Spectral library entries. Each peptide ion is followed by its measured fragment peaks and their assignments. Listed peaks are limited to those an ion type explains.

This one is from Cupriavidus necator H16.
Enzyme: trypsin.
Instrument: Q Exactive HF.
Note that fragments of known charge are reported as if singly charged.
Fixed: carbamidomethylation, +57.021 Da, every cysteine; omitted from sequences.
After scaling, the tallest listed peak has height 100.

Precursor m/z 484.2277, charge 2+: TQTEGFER
738.335/100% <y_6>
175.119/75% <y_1>
637.289/36% <y_5>
508.254/35% <y_4>
120.082/34% <Imm-F>
Match probability: 99%